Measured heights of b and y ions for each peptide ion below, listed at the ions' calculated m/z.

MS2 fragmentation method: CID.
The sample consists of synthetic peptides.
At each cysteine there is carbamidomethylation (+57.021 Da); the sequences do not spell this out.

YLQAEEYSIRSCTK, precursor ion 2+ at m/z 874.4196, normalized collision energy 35
248.1605 1 y_2
277.1547 8 b_2
405.2133 18 b_3
408.1911 7 y_3
426.2238 2 y_7^2+
476.2504 14 b_4
495.2232 26 y_4
507.7555 3 y_8^2+
572.2768 4 y_9^2+
605.2930 15 b_5
627.3117 5 b_10^2+
636.7981 5 y_10^2+
651.3243 81 y_5
670.8277 7 b_11^2+
672.3167 24 y_11^2+
734.3356 16 b_6
736.3459 80 y_12^2+
750.8430 4 b_12^2+
764.4083 35 y_6
792.8879 42 y_13^2+
801.3669 14 b_13^2+
851.4404 100 y_7
897.3989 8 b_7
984.4309 4 b_8
1014.5037 97 y_8
1097.5150 2 b_9
1143.5463 86 y_9
1253.6161 35 b_10
1272.5889 63 y_10
1340.6481 10 b_11
1343.6260 64 y_11
1471.6846 13 y_12
1500.6787 16 b_12
1584.7687 2 y_13
1601.7264 12 b_13

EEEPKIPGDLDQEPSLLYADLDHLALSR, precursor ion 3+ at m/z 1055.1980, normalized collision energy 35
307.1450 1 b_5^2+
348.7112 1 y_6^2+
363.6871 1 b_6^2+
375.2350 1 y_3
388.1351 1 b_3
406.2247 1 y_7^2+
412.2134 1 b_7^2+
446.2722 3 y_4
462.7667 1 y_8^2+
485.1878 1 b_4
498.2376 2 b_9^2+
520.2802 1 y_9^2+
554.7797 1 b_10^2+
555.7988 1 y_10^2+
559.3562 3 y_5
612.2932 1 b_11^2+
613.2828 1 b_5
637.3304 3 y_11^2+
676.3224 1 b_12^2+
693.8724 2 y_12^2+
696.4152 8 y_6
726.3668 13 b_6
740.8438 1 b_13^2+
750.4145 1 y_13^2+
789.3701 1 b_14^2+
793.9305 1 y_14^2+
811.4421 7 y_7
823.4196 1 b_7
842.4568 16 y_15^2+
880.4411 2 b_8
889.4282 2 b_16^2+
906.9781 1 y_16^2+
924.5261 6 y_8
945.9702 3 b_17^2+
971.0074 5 y_17^2+
995.4680 4 b_9
1027.5018 3 b_18^2+
1028.5209 1 y_18^2+
1039.5531 8 y_9
1063.0204 1 b_19^2+
1085.0630 12 y_19^2+
1108.5521 1 b_10
1110.5902 11 y_10
1120.5339 1 b_20^2+
1142.5764 1 y_20^2+
1171.0872 3 y_21^2+
1177.0759 1 b_21^2+
1219.6135 100 y_22^2+
1223.5790 4 b_11
1234.5894 1 b_22^2+
1273.6536 16 y_11
1276.1555 6 y_23^2+
1303.1189 1 b_23^2+
1340.2030 1 y_24^2+
1351.6376 2 b_12
1359.6609 2 b_24^2+
1386.7375 8 y_12
1388.7294 6 y_25^2+
1395.1794 2 b_25^2+
1451.7214 3 b_26^2+
1453.2507 1 y_26^2+
1480.6802 7 b_13
1495.2374 1 b_27^2+
1499.8217 1 y_13
1517.7720 1 y_27^2+
1577.7329 1 b_14
1586.8536 1 y_14
1664.7650 1 b_15
1683.9065 7 y_15
1777.8490 1 b_16
1812.9491 1 y_16
1890.9331 1 b_17
1941.0076 1 y_17

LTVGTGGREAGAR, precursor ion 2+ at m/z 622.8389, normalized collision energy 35
175.1190 3 y_1
215.1390 7 b_2
246.1561 3 y_2
303.1775 6 y_3
314.2074 1 b_3
330.1828 1 y_6^2+
358.6935 3 y_7^2+
371.2289 3 b_4
374.2146 86 y_4
387.2043 10 y_8^2+
436.2352 8 b_9^2+
437.7281 10 y_9^2+
466.2389 13 y_10^2+
472.2766 1 b_5
500.2645 2 b_11^2+
503.2572 19 y_5
515.7731 31 y_11^2+
529.2980 4 b_6
535.7831 4 b_12^2+
566.2969 17 y_12^2+
586.3195 2 b_7
659.3583 1 y_6
716.3798 3 y_7
742.4206 16 b_8
773.4012 3 y_8
871.4632 100 b_9
874.4490 5 y_9
931.4704 5 y_10
942.5003 9 b_10
999.5218 5 b_11
1030.5388 4 y_11
1070.5588 50 b_12
1131.5865 1 y_12

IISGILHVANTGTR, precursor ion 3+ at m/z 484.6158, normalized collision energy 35
175.1190 1 y_1
227.1754 8 b_2
274.6430 1 y_5^2+
276.1666 1 y_2
310.1616 1 y_6^2+
314.2074 1 b_3
333.1881 1 y_3
359.6957 1 y_7^2+
367.7316 1 b_7^2+
371.2289 1 b_4
417.2658 1 b_8^2+
428.2252 1 y_8^2+
434.2358 1 y_4
452.7844 1 b_9^2+
484.7672 1 y_9^2+
509.8058 1 b_10^2+
541.3093 1 y_10^2+
548.2787 2 y_5
560.3297 1 b_11^2+
569.8200 3 y_11^2+
588.8404 1 b_12^2+
597.3970 1 b_6
613.3360 100 y_12^2+
619.3158 3 y_6
639.3643 1 b_13^2+
669.8781 5 y_13^2+
718.3842 1 y_7
734.4559 1 b_7
833.5244 1 b_8
855.4431 1 y_8
904.5615 1 b_9
1081.6113 1 y_10
1176.6736 1 b_12

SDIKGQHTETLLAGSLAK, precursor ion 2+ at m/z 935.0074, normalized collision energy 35
316.1503 1 b_3
331.2340 1 y_3
418.2660 1 y_4
437.2738 1 y_9^2+
444.2453 2 b_4
475.2875 7 y_5
501.2667 2 b_5
546.3246 10 y_6
549.2647 1 b_10^2+
552.3190 1 y_11^2+
629.3253 5 b_6
659.4086 9 y_7
662.3488 2 b_12^2+
697.8674 2 b_13^2+
713.3884 12 y_14^2+
726.3781 2 b_14^2+
766.3842 11 b_7
769.8941 7 b_15^2+
772.4927 8 y_8
777.4359 19 y_15^2+
826.4361 6 b_16^2+
833.9780 100 y_16^2+
861.9547 15 b_17^2+
867.4319 6 b_8
873.5404 11 y_9
891.4915 27 y_17^2+
996.4745 7 b_9
1002.5830 7 y_10
1097.5222 3 b_10
1103.6306 16 y_11
1210.6062 6 b_11
1240.6896 21 y_12
1323.6903 8 b_12
1368.7482 5 y_13
1394.7274 11 b_13
1425.7697 26 y_14
1451.7489 2 b_14
1538.7809 2 b_15
1553.8646 1 y_15
1651.8650 2 b_16
1666.9486 1 y_16
1722.9021 2 b_17

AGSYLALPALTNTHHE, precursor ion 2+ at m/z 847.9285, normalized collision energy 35
285.1194 1 y_2
379.1612 1 b_4
422.1783 1 y_3
492.2453 3 b_5
510.2489 3 y_9^2+
523.2260 2 y_4
563.2824 7 b_6
566.7909 2 y_10^2+
602.3094 4 y_11^2+
637.2689 3 y_5
676.3665 24 b_7
738.3165 9 y_6
740.3832 5 y_13^2+
773.4192 6 b_8
774.4019 44 b_15^2+
783.8992 12 y_14^2+
812.4099 10 y_15^2+
851.4006 1 y_7
922.4377 3 y_8
957.5404 4 b_10
1019.4905 100 y_9
1058.5880 2 b_11
1132.5746 18 y_10
1172.6310 1 b_12
1203.6117 15 y_11
1273.6787 1 b_13
1316.6957 2 y_12
1410.7375 1 b_14
1479.7590 1 y_13
1547.7965 1 b_15
1566.7911 1 y_14

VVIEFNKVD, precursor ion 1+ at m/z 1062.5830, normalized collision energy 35
312.2282 1 b_3
361.2082 2 y_3
441.2708 2 b_4
475.2511 7 y_4
588.3392 7 b_5
622.3195 6 y_5
702.3821 11 b_6
751.3621 6 y_6
830.4771 22 b_7
864.4462 7 y_7
929.5455 100 b_8
963.5146 1 y_8

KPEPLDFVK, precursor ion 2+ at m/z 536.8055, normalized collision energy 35
226.1550 19 b_2
226.6288 19 b_4^2+
246.1812 6 y_2
311.1840 1 y_5^2+
340.6843 1 b_6^2+
355.1976 10 b_3
359.7103 2 y_6^2+
393.2496 60 y_3
414.2185 2 b_7^2+
424.2316 1 y_7^2+
452.2504 1 b_4
463.7527 3 b_8^2+
472.7580 53 y_8^2+
508.2766 7 y_4
565.3344 2 b_5
621.3607 2 y_5
680.3614 62 b_6
718.4134 73 y_6
827.4298 22 b_7
847.4560 39 y_7
926.4982 50 b_8
944.5088 100 y_8

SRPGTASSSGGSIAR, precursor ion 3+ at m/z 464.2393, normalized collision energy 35
171.1002 1 b_3^2+
175.1190 4 y_1
180.1237 1 y_3^2+
199.6110 1 b_4^2+
223.6397 1 y_4^2+
244.1404 7 b_2
246.1561 11 y_2
250.1348 1 b_5^2+
252.1505 1 y_5^2+
280.6612 1 y_6^2+
285.6534 5 b_6^2+
324.1772 18 y_7^2+
329.1694 19 b_7^2+
341.1932 1 b_3
359.2401 17 y_3
367.6932 16 y_8^2+
372.6854 36 b_8^2+
398.2146 20 b_4
411.2092 14 y_9^2+
416.2014 100 b_9^2+
444.7121 69 b_10^2+
446.2722 82 y_4
446.7278 82 y_10^2+
473.2229 17 b_11^2+
499.2623 3 b_5
503.2936 53 y_5
516.7389 15 b_12^2+
525.7623 1 y_12^2+
560.3151 84 y_6
570.2994 14 b_6
573.2809 19 b_13^2+
574.2888 20 y_13^2+
608.7994 14 b_14^2+
647.3471 28 y_7
652.3393 2 y_14^2+
657.3315 12 b_7
734.3792 7 y_8
744.3635 10 b_8
821.4112 2 y_9
831.3955 2 b_9
888.4170 1 b_10
892.4483 1 y_10
945.4385 1 b_11
1032.4705 1 b_12
1147.5702 1 y_13

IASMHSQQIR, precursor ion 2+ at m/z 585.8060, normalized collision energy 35
175.1190 3 y_1
185.1284 4 b_2
272.1605 12 b_3
288.2030 5 y_2
314.1496 1 b_6^2+
316.1797 1 y_5^2+
378.1789 2 b_7^2+
384.7092 42 y_6^2+
403.2010 1 b_4
416.2616 9 y_3
450.2294 16 y_7^2+
493.7455 100 y_8^2+
529.2640 51 y_9^2+
540.2599 24 b_5
544.3202 17 y_4
627.2919 6 b_6
631.3522 72 y_5
755.3505 7 b_7
768.4111 67 y_6
883.4091 7 b_8
899.4516 10 y_7
986.4836 19 y_8
996.4931 13 b_9
1057.5208 2 y_9

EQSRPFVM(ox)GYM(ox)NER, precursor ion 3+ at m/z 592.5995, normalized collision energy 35
175.1190 4 y_1
209.6059 1 y_3^2+
251.1244 1 b_4^2+
258.1085 3 b_2
283.1236 4 y_4^2+
299.6508 1 b_5^2+
304.1616 4 y_2
345.1405 1 b_3
364.6552 14 y_5^2+
373.1850 2 b_6^2+
393.1660 19 y_6^2+
418.2045 22 y_3
422.7192 2 b_7^2+
466.6837 70 y_7^2+
496.2369 6 b_8^2+
501.2416 7 b_4
516.2179 39 y_8^2+
524.7477 3 b_9^2+
565.2399 100 y_4
598.2944 2 b_5
606.2793 4 b_10^2+
638.2784 50 y_10^2+
716.3290 19 y_11^2+
728.3032 32 y_5
736.8185 1 b_12^2+
745.3628 3 b_6
759.8450 44 y_12^2+
785.3246 74 y_6
801.3398 2 b_13^2+
823.8743 2 y_13^2+
844.4312 3 b_7
932.3600 38 y_7
991.4666 1 b_8
1031.4285 13 y_8
1048.4880 1 b_9
1178.4969 1 y_9
1275.5497 1 y_10
1431.6508 1 y_11